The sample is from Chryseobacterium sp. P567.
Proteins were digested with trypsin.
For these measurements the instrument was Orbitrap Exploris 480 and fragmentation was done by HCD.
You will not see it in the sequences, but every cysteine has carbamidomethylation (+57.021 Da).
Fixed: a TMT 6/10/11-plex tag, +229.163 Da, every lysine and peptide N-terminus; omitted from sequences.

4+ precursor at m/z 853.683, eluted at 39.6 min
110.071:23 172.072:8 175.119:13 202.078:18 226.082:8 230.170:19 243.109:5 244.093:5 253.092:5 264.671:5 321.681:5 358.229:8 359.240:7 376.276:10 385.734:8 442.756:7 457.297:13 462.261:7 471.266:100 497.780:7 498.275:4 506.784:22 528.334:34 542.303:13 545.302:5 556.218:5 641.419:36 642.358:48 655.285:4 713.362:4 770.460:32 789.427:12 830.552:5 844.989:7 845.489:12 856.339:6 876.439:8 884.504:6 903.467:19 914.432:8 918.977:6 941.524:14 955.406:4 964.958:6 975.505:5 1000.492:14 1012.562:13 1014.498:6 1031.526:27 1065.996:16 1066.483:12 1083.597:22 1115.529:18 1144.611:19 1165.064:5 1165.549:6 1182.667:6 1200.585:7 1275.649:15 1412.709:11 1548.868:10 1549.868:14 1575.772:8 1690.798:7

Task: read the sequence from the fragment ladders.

Given a precursor m/z of 853.683 and a charge of 4+, the neutral mass equals 3410.703 Da.

y ions in order from the C-terminus, measured from water plus a proton (19.018):
y1 175.119: +156.101 = R
y3 359.240: +184.121 = possibly A + L/I (order not shown)
y 545.302: +186.062 = possibly W, or A + D, or E + G (order not shown)
y 642.358: +97.056 = P
y 789.427: +147.069 = F
y 903.467: +114.040 = N
y 1031.526: +128.059 = Q
y 1144.611: +113.085 = L/I
y 1275.649: +131.038 = M
y 1412.709: +137.060 = H
y 1575.772: +163.063 = Y
y 1690.798: +115.026 = D
Step from the last y ion to MH+: 1720.91 = a stretch of undetermined residues

b ladder from the N-terminus, baseline proton = 1.007:
b1 358.229: +357.222 = Q with the terminal +229.16
b2 457.297: +99.068 = V
b3 528.334: +71.037 = A
b4 641.419: +113.085 = L/I
b5 770.460: +129.041 = E
b6 884.504: +114.044 = N
b7 941.524: +57.020 = G
b8 1012.562: +71.038 = A
b9 1083.597: +71.035 = A
b10 1182.667: +99.070 = V

The complement of y 1690.798 lies 539.25 from b 1182.667: a stretch of undetermined residues

So far the sequence reads QVALENGAAV{539.25}DYHMLQNFP{186.062}{184.121}R, with masses in place of the unread parts. L is written for L/I.

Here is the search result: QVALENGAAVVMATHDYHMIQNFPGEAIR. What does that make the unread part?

539.25 = VMATH (calculated 539.253)
186.062 = GE (calculated 186.064)
184.121 = AI (calculated 184.121)
The whole peptide comes to 3410.707 Da, against 3410.703 measured.

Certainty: 99%
Peaks accounted for:
H immonium: 110.071
int(NG): 172.072
y_1: 175.119
int(EN-H2O): 226.082
cleaved tag: 230.170
int(QN): 243.109
int(EN): 244.093
int(HD): 253.092
y_6++: 321.681
b_1: 358.229
y_3: 359.240
b_2: 457.297
b_3: 528.334
y_5: 545.302
b_4: 641.419
y_6: 642.358
b_5: 770.460
y_7: 789.427
b_6: 884.504
y_8: 903.467
y_15++: 914.432
b_16++: 918.977
b_7: 941.524
y_16++: 964.958
b_8: 1012.562
y_9-NH3: 1014.498
y_9: 1031.526
y_18++: 1065.996
b_9: 1083.597
y_19++: 1115.529
y_10: 1144.611
y_20++: 1165.064
b_10: 1182.667
y_21++: 1200.585
y_11: 1275.649
y_12: 1412.709
y_13: 1575.772
y_14: 1690.798